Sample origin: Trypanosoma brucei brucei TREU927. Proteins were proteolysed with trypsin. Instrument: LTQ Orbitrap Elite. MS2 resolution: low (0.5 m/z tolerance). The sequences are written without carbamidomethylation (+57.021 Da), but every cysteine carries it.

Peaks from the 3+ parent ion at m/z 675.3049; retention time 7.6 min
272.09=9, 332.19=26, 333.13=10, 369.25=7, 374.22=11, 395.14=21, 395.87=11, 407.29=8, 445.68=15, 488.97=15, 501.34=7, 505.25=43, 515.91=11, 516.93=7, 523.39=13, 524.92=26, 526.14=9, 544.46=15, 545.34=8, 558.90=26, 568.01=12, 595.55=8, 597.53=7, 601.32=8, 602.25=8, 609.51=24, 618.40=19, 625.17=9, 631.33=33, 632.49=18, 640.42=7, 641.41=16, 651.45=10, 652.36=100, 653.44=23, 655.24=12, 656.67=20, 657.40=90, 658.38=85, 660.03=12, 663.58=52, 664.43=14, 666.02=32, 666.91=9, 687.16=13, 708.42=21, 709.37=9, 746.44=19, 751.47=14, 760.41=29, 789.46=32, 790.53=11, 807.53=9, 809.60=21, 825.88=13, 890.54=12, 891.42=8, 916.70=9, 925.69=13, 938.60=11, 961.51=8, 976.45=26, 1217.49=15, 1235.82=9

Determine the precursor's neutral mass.
First m/z − 1.00728, then × 3: 2022.893 Da.

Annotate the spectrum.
{"y3": 374.22, "y4": 505.25, "y5": 652.36, "y6": 789.46, "y7": 890.54, "y8": 961.51, "y9 2+": 524.92, "y14 2+": 809.60, "b3": 407.29, "b8": 976.45, "b8 2+": 488.97, "b10 2+": 568.01, "b11 2+": 618.40, "b12 2+": 687.16, "b14 2+": 825.88, "b16 2+": 925.69, "y9-H2O 2+": 515.91, "b5-H2O": 655.24, "b9-H2O 2+": 523.39, "b10-H2O 2+": 558.90, "b11-H2O 2+": 609.51, "b13-H2O 2+": 751.47, "b6 or b13 2+": 760.41, "y5 M+1": 653.44, "y6 M+1": 790.53, "y7 M+1": 891.42}

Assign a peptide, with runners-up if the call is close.
* YSRHESSESATHFMAQR: very high

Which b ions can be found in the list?
b3, b8, b10, b11, b12, b14 and b16.

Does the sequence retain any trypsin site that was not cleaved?
The enzyme failed to cut after R3, giving a count of 1.

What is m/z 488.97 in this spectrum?
Assignment for m/z 488.97: b8 2+, i.e. the first 8 residues (YSRHESSE), charge 2+.

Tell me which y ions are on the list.
y3, y4, y5, y6, y7, y8, y9 and y14.